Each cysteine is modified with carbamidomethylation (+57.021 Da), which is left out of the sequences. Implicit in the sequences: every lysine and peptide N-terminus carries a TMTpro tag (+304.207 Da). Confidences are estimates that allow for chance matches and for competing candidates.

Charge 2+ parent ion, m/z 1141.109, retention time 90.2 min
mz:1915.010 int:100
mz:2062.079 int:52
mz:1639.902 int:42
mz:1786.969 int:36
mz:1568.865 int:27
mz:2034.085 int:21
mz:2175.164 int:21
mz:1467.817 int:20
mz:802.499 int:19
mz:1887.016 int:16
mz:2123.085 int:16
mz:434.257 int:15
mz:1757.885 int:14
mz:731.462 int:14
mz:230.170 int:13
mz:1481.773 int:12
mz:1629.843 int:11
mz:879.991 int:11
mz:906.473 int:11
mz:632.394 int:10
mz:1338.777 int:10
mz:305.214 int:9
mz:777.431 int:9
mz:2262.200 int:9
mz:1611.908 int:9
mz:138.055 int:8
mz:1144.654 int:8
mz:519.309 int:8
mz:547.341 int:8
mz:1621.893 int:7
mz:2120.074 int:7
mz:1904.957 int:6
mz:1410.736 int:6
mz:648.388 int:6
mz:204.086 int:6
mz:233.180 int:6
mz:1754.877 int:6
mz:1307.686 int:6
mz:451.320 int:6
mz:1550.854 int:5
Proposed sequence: ELTEEKETAFEFLS 0.99
Formula: C91[13C]14H163N17[15N]4O34; Share of listed intensity explained: 34%; Backbone bonds with an ion: 10 of 13; Source protein: Malate dehydrogenase, cytoplasmic (Mdh1, O88989); Position in protein: 319-332; Species: Rattus norvegicus; Termini: one end was not made by the enzyme
Peak labels:
| m/z | ion |
|---|---|
| 305.214 | cleaved tag |
| 434.257 | b1 |
| 547.341 | b2 |
| 648.388 | b3 |
| 777.431 | b4 |
| 906.473 | b5 |
| 1338.777 | b6 |
| 1467.817 | b7 |
| 1550.854 | b8-H2O |
| 1568.865 | b8 |
| 1611.908 | a9 |
| 1621.893 | b9-H2O |
| 1639.902 | b9 |
| 1786.969 | b10 |

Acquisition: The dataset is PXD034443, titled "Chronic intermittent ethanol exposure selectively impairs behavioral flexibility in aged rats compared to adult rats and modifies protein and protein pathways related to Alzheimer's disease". The origin of the sample is Rattus norvegicus. Cleavage enzyme: trypsin. Acquired on Q Exactive HF.